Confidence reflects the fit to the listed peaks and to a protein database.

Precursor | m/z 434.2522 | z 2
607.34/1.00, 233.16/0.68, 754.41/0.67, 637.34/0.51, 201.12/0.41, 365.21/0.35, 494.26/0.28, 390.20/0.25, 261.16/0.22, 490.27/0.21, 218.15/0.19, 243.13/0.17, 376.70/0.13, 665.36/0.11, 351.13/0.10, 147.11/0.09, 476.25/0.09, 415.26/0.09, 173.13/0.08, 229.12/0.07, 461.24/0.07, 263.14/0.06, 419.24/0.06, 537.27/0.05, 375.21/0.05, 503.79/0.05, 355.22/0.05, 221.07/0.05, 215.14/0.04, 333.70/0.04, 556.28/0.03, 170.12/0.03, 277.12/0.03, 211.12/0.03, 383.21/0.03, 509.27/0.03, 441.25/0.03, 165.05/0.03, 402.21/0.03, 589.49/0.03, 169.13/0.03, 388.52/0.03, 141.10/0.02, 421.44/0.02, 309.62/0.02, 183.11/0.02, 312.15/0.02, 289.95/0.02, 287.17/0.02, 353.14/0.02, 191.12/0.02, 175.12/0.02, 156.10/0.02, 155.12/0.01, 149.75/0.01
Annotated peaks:
ion	m/z
y1 +K	147.11
y2 +A	218.15
y3 +F	365.21
y4 +E	494.26
y5 +L	607.34
y6 +F	754.41
b2 +LF	261.16
y2-NH3	201.12
y4-H2O	476.25
a2	233.16
internal-LE-CO	215.14
internal-LE	243.13
internal-EF	277.12
internal-FLE	390.20
internal-LEFA	461.24
internal-FLEF	537.27
Ranked matches:
- LFLEFAK [secure, 99%]
Modifications: none
Molecular formula: C44H66N8O10
Precursor error: -0.4 ppm
Cleavages seen: 6 of 6

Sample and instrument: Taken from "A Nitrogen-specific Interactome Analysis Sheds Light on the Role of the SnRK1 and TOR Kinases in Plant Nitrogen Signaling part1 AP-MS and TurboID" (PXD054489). The material is from Arabidopsis thaliana. The study maps nitrogen-dependent interactomes of the SnRK1 and TOR kinase complexes in Arabidopsis PSB-D cell suspension cultures. Bait fusions were analysed by GSrhino affinity purification or TurboID proximity labeling, in triplicate, under 48 h nitrogen starvation or after 1 mM KNO3 repletion (15 min or 1 h), with wild-type or GFP-TurboID negative controls. Sample conditions: strain: PSB-D cell culture; material: cell suspension culture cells. enzyme=trypsin. Acquired on Q Exactive.